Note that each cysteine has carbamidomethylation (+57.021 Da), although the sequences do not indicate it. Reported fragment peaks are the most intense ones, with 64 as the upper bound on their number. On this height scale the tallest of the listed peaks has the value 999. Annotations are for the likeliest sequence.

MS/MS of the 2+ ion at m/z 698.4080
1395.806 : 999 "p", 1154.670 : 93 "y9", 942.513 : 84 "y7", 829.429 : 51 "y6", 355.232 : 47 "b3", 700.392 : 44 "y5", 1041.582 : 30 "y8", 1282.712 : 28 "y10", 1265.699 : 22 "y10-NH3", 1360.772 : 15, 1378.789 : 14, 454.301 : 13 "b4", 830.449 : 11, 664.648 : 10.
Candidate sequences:
1. LQLVLEHFLQR, high, 99%
Modified residues: none
Chemical formula: C65H106N18O16
Precursor error: -1.4 ppm
Source protein: RUS family member 1 (Rusf1, Q91W34)
Position in protein: 290-300
Neutral mass: 1394.801 Da
Stretches of unproven order: H7-R11

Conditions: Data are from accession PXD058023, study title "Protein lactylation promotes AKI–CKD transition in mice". The sample was taken from Mus musculus. The sample: material: kidney. Digestion was done with trypsin. The instrument used was timsTOF Pro. The peak lists were processed by MaxQuant, which moves fragments of known charge to their 1+ m/z.